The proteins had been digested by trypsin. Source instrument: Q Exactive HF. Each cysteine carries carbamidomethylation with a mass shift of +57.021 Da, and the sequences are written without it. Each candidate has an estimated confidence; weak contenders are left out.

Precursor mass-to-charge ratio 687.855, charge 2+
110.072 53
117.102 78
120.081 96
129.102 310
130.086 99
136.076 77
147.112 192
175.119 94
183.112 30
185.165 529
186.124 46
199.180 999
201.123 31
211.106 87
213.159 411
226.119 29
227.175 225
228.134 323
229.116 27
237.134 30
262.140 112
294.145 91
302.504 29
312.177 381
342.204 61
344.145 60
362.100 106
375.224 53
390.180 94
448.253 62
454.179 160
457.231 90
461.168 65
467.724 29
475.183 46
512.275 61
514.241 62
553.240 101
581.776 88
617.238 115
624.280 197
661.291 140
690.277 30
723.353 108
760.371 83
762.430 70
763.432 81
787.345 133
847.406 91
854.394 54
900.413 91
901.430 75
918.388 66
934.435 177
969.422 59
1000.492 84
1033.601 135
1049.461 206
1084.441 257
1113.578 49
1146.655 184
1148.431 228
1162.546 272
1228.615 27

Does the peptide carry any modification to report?
No.

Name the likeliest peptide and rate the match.
IVLDSSVFSDHR [0.99]

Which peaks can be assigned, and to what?
110.072 (Imm-H), 120.081 (Imm-F), 175.119 (y1), 185.165 (a2), 213.159 (b2), 312.177 (y2), 467.724 (y8++), 514.241 (y4), 581.776 (y10++), 760.371 (y6), 847.406 (y7), 934.435 (y8), 1049.461 (y9), 1162.546 (y10)
Another precursor seems to contribute: LIDDMVAYCM[Oxidation]K (2+, m/z 687.81): 147.112 (y1), 227.175 (b2), 294.145 (y2), 342.204 (b3), 454.179 (y3), 457.231 (b4), 617.238 (y4), 787.345 (y6), 918.388 (y7)